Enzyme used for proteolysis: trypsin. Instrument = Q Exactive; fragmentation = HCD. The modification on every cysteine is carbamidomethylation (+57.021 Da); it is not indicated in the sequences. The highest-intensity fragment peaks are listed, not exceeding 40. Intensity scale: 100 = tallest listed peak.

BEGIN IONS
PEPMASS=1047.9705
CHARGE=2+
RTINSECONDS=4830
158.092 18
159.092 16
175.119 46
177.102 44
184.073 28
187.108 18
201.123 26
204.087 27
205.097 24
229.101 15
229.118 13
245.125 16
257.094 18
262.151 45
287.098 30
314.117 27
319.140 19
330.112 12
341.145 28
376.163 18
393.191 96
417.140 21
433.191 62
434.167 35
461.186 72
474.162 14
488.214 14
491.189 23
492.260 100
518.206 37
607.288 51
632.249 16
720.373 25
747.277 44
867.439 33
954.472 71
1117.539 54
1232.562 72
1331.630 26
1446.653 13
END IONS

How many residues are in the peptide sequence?
The peptide is 18 residues long.

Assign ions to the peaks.
175.119 (y1 +R); 262.151 (y2 +S); 393.191 (y3 +M); 492.260 (y4 +V); 607.288 (y5 +D); 720.373 (y6 +L); 867.439 (y7 +F); 954.472 (y8 +S); 1117.539 (y9 +Y); 1232.562 (y10 +D); 1331.630 (y11 +V); 1446.653 (y12 +D); 158.092 (y1-NH3); 245.125 (y2-NH3); 376.163 (y3-NH3); 632.249 (b6-NH3); 747.277 (b7-NH3); 177.102 (internal GF-CO); 201.123 (internal LD-CO); 205.097 (internal GF); 229.118 (internal LD); 287.098 (internal GND); 319.140 (internal FGN); 434.167 (internal FGND)

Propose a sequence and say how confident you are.
CLGFGNDVDYSFLDVMSR (confidence 0.99)

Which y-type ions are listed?
y1, y2, y3, y4, y5, y6, y7, y8, y9, y10, y11 and y12.